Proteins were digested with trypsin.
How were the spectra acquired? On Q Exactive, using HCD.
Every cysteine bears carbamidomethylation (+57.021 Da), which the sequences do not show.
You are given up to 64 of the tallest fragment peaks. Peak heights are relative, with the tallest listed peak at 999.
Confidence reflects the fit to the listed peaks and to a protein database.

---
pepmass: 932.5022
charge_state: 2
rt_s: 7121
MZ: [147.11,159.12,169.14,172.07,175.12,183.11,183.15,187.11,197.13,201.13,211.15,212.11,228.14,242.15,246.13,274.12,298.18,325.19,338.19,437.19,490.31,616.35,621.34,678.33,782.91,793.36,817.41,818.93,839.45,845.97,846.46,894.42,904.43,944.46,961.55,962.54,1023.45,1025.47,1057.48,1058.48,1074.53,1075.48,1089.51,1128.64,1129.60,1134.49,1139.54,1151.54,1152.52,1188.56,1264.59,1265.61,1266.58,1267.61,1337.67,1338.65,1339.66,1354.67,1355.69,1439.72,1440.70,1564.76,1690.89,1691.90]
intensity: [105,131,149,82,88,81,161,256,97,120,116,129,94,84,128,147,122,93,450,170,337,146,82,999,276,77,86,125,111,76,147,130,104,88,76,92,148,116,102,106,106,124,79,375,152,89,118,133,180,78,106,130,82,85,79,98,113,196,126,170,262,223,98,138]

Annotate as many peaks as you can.
147.11 → y1+
490.31 → y4+
621.34 → y5+
1139.54 → y9+
1267.61 → y10+
1354.67 → y11+
1564.76 → y13+
782.91 → y13++
187.11 → b2+
839.45 → b8+
159.12 → a2+

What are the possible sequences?
SVLPLSQNQEFMPFVK, 99%

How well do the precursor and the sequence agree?
By calculation the m/z is 932.4873, which means an error of +16.0 ppm.

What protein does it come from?
Glycine--tRNA ligase (GARS1, P41250), residues 617 to 632.

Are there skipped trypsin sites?
Zero.

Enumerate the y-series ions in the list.
y1, y4, y5, y9, y10, y11 and y13.